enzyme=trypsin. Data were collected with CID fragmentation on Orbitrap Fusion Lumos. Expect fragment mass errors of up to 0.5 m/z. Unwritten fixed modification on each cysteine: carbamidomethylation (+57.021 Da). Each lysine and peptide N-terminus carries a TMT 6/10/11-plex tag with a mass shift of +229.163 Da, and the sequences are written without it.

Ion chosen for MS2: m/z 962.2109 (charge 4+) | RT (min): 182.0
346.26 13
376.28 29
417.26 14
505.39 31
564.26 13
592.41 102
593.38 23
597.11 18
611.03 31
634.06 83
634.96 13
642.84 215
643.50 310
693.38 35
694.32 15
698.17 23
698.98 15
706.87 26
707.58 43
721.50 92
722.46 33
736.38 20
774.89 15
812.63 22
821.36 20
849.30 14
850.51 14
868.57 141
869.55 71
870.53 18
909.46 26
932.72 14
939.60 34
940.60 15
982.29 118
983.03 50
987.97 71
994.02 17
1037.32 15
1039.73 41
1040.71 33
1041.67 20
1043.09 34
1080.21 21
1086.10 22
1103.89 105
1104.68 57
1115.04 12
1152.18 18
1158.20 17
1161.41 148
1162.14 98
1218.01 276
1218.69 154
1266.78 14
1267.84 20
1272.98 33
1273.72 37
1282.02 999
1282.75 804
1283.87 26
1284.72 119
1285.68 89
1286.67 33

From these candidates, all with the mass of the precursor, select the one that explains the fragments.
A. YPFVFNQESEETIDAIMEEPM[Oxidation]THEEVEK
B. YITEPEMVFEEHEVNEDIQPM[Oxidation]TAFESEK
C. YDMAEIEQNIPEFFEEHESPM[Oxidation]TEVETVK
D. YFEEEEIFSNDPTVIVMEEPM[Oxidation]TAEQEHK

B
Matching b and y ions: 6 for A, 21 for B, 3 for C and 5 for D.

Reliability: 0.99
Explained peaks: b19 2+ (1282.02) | b18 2+ (1218.01) | y9 2+ (642.84) | b17 2+ (1161.41) | y5 (868.57) | y9 (1284.72) | b14 2+ (982.29) | b16 2+ (1103.89) | y3 (592.41) | y4 (721.50) | y9 M+1 (1285.68) | y5 M+1 (869.55) | y15-H2O 2+ (983.03) | y6 (939.60) | y4 M+1 (722.46) | y2 (505.39) | y1 (376.28) | y3 M+1 (593.38) | b4 (736.38) | y6 M+1 (940.60)